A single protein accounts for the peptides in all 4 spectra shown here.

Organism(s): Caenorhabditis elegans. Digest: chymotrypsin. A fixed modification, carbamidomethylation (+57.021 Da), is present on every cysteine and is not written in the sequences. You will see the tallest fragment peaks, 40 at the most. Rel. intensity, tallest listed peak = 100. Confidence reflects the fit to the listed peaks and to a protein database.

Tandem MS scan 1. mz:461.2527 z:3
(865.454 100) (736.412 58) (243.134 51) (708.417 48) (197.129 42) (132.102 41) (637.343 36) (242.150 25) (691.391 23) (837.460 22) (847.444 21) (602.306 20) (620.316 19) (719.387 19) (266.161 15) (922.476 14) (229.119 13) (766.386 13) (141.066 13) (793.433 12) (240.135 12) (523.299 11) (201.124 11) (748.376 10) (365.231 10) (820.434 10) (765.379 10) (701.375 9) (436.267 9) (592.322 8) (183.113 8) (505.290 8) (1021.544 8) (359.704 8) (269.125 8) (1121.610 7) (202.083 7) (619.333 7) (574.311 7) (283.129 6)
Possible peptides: {"HKVASNVEVGTQL": 0.99}
Ions assigned:
ion	m/z
y1+	132.102
internal VE-CO	201.124
internal SN	202.083
internal VE	229.119
y2-H2O+	242.150
y2-NH3+	243.134
b2+	266.161
b7-H2O++	359.704
b3+	365.231
b4+	436.267
b5-H2O+	505.290
b5+	523.299
b6-H2O+	619.333
b6-NH3+	620.316
b6+	637.343
a7+	708.417
b7-NH3+	719.387
b7+	736.412
a8+	837.460
b8-H2O+	847.444
b8+	865.454
b10+	1021.544

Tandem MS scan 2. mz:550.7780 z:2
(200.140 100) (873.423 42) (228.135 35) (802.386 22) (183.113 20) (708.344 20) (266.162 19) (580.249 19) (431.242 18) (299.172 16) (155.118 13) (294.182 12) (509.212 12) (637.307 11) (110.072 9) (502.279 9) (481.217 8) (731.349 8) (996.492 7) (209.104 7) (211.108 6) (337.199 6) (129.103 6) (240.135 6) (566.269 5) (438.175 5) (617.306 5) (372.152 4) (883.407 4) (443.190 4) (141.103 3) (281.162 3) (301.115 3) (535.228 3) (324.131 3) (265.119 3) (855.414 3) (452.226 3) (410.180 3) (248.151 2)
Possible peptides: {"NLAANDAHKF": 0.99}
Ions assigned:
ion	m/z
imm. H	110.072
a2+	200.140
internal AH	209.104
b2-NH3+	211.108
b2+	228.135
internal HK	266.162
b3-H2O+	281.162
y2+	294.182
b3+	299.172
internal AND	301.115
internal DAH	324.131
internal AHK	337.199
internal AAND	372.152
y3+	431.242
internal NDAH	438.175
internal DAHK	452.226
y4+	502.279
y5+	617.306
y6+	731.349
y7+	802.386
y8-H2O+	855.414
y8+	873.423

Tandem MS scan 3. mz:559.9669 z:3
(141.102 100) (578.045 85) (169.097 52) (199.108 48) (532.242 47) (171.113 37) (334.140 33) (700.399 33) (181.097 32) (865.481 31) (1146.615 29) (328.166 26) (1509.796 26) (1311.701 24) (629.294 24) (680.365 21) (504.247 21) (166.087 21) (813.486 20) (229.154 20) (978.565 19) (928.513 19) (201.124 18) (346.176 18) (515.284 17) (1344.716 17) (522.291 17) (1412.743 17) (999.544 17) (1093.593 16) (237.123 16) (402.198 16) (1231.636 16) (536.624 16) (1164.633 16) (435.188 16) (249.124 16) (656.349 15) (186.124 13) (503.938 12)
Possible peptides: {"APPTFADLGKSAKDLF": 0.99}
Ions assigned:
ion	m/z
a2+	141.102
y1+	166.087
b2+	169.097
internal PTF-H2O	328.166
internal FAD	334.140
internal PTF	346.176
internal SAKD	402.198
internal TFAD	435.188
y14+++	503.938
y4+	522.291
internal PTFAD	532.242
internal PPTFAD	629.294
y12++	656.349
y6+	680.365
y8+	865.481
y9+	978.565
y10+	1093.593
y11-H2O+	1146.615
y11+	1164.633
y12+	1311.701
y13+	1412.743
y14+	1509.796

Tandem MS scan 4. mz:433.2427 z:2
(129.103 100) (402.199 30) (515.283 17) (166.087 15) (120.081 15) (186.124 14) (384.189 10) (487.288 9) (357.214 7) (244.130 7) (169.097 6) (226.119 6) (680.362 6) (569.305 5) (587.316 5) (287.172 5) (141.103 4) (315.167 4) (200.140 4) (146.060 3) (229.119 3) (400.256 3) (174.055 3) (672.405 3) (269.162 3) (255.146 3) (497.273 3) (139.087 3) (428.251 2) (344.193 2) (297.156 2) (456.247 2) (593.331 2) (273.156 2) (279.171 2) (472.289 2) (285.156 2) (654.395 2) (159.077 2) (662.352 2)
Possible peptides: {"GKSAKDLF": 0.99}
Ions assigned:
ion	m/z
imm. F	120.081
y1+	166.087
b2-NH3+	169.097
b2+	186.124
b3-H2O+	255.146
internal KSA-H2O	269.162
b3+	273.156
y2+	279.171
b6-H2O++	285.156
internal KSA	287.172
internal AKD	315.167
b4+	344.193
internal KDL	357.214
internal SAKD	402.199
internal AKDL	428.251
b5+	472.289
b6-H2O+	569.305
b6+	587.316
y5+	593.331
y6-H2O+	662.352
y6+	680.362

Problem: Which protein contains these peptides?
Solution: Probable voltage-dependent anion-selective channel (vdac-1, Q21752).

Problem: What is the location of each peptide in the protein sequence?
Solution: APPTFADLGKSAKDLF (2-17), GKSAKDLF (10-17), HKVASNVEVGTQL (196-208), NLAANDAHKF (264-273).

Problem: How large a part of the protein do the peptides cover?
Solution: 39 of the 283 residues, or 14%.